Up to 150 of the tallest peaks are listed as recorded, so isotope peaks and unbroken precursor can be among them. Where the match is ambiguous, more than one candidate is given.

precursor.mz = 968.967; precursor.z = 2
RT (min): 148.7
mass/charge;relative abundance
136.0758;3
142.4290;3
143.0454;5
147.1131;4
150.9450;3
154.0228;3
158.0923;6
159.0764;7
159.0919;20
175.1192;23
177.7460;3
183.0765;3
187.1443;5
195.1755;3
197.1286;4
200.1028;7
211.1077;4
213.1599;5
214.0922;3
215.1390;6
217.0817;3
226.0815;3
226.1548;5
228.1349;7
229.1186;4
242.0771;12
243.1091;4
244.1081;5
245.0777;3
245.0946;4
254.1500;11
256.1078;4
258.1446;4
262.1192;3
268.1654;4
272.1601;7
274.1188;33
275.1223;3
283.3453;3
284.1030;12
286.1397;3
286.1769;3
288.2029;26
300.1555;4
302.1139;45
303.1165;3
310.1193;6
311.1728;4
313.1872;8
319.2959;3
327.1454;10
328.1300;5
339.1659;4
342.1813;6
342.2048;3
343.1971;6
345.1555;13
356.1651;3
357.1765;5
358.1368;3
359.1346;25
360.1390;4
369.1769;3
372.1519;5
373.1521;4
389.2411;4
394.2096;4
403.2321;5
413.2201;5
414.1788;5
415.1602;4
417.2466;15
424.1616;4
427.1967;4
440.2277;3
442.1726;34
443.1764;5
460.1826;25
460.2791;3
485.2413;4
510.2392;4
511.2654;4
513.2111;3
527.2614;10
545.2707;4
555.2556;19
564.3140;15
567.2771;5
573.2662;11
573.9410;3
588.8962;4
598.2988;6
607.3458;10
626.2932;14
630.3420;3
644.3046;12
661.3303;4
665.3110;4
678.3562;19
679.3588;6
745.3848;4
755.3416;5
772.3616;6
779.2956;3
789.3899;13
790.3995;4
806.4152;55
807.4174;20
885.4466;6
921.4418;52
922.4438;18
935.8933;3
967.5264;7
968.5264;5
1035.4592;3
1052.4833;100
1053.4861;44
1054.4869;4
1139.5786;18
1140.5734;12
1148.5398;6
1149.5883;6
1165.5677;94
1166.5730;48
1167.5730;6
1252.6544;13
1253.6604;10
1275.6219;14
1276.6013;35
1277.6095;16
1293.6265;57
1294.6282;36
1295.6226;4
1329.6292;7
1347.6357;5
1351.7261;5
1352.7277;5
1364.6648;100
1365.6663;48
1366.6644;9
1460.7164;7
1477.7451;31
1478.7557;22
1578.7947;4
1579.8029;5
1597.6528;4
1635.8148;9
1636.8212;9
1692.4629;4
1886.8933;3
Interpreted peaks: y1 +R at 175.1192, y2 +L at 288.2029, y3 +E at 417.2466, y4 +F at 564.3140, y5 +N at 678.3562, y6 +Q at 806.4152, y7 +D at 921.4418, y8 +M at 1052.4833, y9 +L at 1165.5677, y10 +Q at 1293.6265, y11 +A at 1364.6648, y12 +L at 1477.7451, y13 +T at 1578.7947, y14 +G at 1635.8148, b2 +DW at 302.1139, b3 +G at 359.1346, b4 +T at 460.1826, b5 +L at 573.2662, b6 +A at 644.3046, b7 +Q at 772.3616, b8 +L at 885.4466, y1-NH3 at 158.0923, y5-NH3 at 661.3303, y6-NH3 at 789.3899, y8-NH3 at 1035.4592, y9-NH3 at 1148.5398, y10-H2O at 1275.6219, y10-NH3 at 1276.6013, y11-NH3 at 1347.6357, y12-NH3 at 1460.7164, b2-H2O at 284.1030, b4-H2O at 442.1726, b5-H2O at 555.2556, b6-H2O at 626.2932, b7-NH3 at 755.3416, a2 at 274.1188, a5 at 545.2707, int. GT at 159.0764, int. TL-CO at 187.1443, int. TL-H2O at 197.1286, int. AQ at 200.1028, int. TL at 215.1390, int. QN at 243.1091, int. WG at 244.1081, int. GTL-H2O at 254.1500, int. NF at 262.1192, int. TLA-H2O at 268.1654, int. GTL at 272.1601, int. TLA at 286.1769, int. LAQ at 313.1872, int. WGT-H2O at 327.1454, int. GTLA at 343.1971, int. WGT at 345.1555, int. DQN at 358.1368, imm W at 159.0919, a2 iso1 at 275.1223, b2 iso1 at 303.1165, b3 iso1 at 360.1390, b4-H2O iso1 at 443.1764, y5 iso1 at 679.3588, y6-NH3 iso1 at 790.3995, y6 iso1 at 807.4174, y7 iso1 at 922.4438, y8 iso1 at 1053.4861, y8 iso2 at 1054.4869, y9 iso1 at 1166.5730, y9 iso2 at 1167.5730, y10-NH3 iso1 at 1277.6095, y10 iso1 at 1294.6282, y10 iso2 at 1295.6226, y11 iso1 at 1365.6663, y11 iso2 at 1366.6644, y12 iso1 at 1478.7557, y13 iso1 at 1579.8029, y14 iso1 at 1636.8212
Peptide call: DWGTLAQLMDQNFELR
Reliability: almost certain
Modifications: none | Formula: C85H129N23O27S | Intensity explained: 79% | Bond coverage: 14 of 15 | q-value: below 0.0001 | Protein: Glucuronokinase with putative uridyl pyrophosphorylase (A0A8C4DY47) | Location: 513-528 | Measured neutral mass: 1935.919 Da | Stretches of unproven order: D1-W2

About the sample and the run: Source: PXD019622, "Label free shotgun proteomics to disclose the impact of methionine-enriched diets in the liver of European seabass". Sample species: Dicentrarchus labrax. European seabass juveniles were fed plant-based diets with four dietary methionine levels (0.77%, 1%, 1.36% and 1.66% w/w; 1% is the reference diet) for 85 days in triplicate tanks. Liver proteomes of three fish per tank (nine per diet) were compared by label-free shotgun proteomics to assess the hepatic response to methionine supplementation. Sample details: material: liver; time: 85 days of feeding. Enzyme used for proteolysis: trypsin. Recorded on Q Exactive.